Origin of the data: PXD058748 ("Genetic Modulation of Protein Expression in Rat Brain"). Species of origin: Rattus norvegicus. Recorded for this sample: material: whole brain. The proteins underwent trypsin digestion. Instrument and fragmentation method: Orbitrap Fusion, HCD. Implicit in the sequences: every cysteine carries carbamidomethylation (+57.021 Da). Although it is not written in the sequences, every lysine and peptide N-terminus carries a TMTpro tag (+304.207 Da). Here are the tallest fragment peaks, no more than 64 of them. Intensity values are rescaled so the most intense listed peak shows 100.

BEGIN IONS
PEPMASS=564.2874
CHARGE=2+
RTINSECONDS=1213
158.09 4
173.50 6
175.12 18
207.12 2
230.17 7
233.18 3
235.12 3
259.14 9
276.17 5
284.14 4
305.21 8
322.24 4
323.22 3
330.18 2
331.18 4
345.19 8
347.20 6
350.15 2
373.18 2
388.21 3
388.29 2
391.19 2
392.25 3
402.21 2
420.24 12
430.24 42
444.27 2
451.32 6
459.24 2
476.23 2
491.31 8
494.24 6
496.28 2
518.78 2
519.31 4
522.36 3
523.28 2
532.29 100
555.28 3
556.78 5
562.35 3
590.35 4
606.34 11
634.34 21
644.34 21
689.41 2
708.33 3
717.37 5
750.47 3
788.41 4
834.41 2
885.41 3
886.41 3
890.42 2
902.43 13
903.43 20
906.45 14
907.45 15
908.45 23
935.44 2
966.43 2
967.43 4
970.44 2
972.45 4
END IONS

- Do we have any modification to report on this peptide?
  Yes, it is modified: oxidation on M4.

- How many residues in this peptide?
  7 residues.

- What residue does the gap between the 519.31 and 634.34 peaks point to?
  The residue mass of aspartate (D) is 115.03, which matches the gap of 115.03.

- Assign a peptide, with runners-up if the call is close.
  DVDM(ox)ATR
Certainty: confident, 99%

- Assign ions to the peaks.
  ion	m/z
y1	175.12
y2	276.17
y3	347.20
y4	494.24
y6	708.33
b1	420.24
b2	519.31
b3	634.34
y1-NH3	158.09
y2-NH3	259.14
y3-NH3	330.18
y4-CH4SO	430.24
y4-H2O	476.23
y6-CH4SO	644.34
b4-CH4SO	717.37
b5-CH4SO	788.41
b5-H2O	834.41
b6-H2O	935.44
a1	392.25
a2	491.31
a3	606.34
prec-CH4SO++	532.29
prec-H2O++	555.28
whole tag	305.21

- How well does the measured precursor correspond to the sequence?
  Calc. m/z 564.2879, error -0.9 ppm.